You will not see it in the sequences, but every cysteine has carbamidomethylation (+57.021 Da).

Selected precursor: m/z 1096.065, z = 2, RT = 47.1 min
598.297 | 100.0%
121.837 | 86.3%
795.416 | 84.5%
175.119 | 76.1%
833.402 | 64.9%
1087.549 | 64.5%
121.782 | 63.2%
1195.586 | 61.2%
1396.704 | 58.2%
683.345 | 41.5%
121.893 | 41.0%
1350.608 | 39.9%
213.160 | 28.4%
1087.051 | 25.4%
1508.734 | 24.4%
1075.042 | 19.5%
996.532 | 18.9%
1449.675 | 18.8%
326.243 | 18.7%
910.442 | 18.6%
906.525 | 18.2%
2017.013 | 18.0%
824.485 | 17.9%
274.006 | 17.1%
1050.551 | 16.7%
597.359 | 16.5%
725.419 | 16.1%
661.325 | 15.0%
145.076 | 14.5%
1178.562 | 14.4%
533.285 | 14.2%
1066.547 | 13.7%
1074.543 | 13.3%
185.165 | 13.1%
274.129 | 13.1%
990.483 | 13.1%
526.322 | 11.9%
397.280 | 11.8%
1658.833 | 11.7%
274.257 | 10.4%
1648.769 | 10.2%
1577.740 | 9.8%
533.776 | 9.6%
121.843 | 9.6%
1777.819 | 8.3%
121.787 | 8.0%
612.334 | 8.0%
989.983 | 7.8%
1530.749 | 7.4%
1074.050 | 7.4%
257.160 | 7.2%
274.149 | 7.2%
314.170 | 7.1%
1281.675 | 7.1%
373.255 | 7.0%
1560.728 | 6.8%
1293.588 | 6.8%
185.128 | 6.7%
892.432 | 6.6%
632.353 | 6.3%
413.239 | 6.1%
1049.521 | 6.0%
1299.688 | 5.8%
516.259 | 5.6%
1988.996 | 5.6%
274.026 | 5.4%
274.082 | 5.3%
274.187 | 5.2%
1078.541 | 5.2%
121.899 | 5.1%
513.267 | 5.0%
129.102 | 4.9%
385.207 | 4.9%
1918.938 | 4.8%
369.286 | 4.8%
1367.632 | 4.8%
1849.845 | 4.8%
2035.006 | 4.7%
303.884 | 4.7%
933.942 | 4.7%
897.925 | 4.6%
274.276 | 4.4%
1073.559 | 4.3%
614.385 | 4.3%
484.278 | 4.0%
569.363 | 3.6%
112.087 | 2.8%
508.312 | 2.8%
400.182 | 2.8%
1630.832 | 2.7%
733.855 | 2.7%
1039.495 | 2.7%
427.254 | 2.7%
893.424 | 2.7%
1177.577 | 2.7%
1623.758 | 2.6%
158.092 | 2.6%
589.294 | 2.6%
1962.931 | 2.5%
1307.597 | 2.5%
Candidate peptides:
#1 LVLAEAQVGDERDYVCVVR (secure)
Monoisotopic mass: 2190.1103 Da | Backbone bonds with an ion: 16 of 18 | Protein match: Basal cell adhesion molecule (BCAM, P50895) | Location: 110-128 | Protein's organism: Homo sapiens | Precursor neutral mass: 2190.115 Da | Residues the ladder does not order: L1-V2, G9-D10
Marked peaks:
112.09	immonium R-NH3
158.09	y1-NH3+
175.12	y1+
185.13	int(LA)
185.17	a2+
213.16	b2+
257.16	y2-NH3+
274.19	y2+
314.17	int(LAE)
326.24	b3+
369.29	a4+
373.26	y3+
385.21	int(LAEA)
397.28	b4+
400.18	int(AEAQ)
413.24	int(VLAE)
508.31	b5-H2O+
516.26	y4-NH3+
526.32	b5+
533.29	y4+
569.36	a6+
589.29	y9-H2O++
597.36	b6+
598.30	y9++
632.35	y5+
725.42	b7+
733.86	y12++
795.42	y6+
824.49	b8+
833.40	y14++
892.43	y7-H2O+
893.42	y7-NH3+
897.93	y15++
910.44	y7+
989.98	y17++
990.48	y17++ M+1
996.53	b10+
1049.52	y8-NH3+
1066.55	y8+
1087.05	precursor-H2O++
1087.55	precursor-NH3++
1177.58	y9-H2O+
1178.56	y9-NH3+
1195.59	y9+
1281.68	b12+
1293.59	y10-NH3+
1350.61	y11-NH3+
1367.63	y11+
1396.70	b13+
1449.68	y12-NH3+
1577.74	y13-NH3+
1630.83	a15+
1648.77	y14-NH3+
1658.83	b15+
1777.82	y15-NH3+
1989.00	a18+
2017.01	b18+

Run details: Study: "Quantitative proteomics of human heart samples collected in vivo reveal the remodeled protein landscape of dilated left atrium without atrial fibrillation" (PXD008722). Source species: Homo sapiens. The sample: material: right atrium biopsy; clinical group: mitral valve regurgitation; fraction: 12. Peptides were produced with trypsin as the protease. Fragmentation: HCD; instrument: Q Exactive.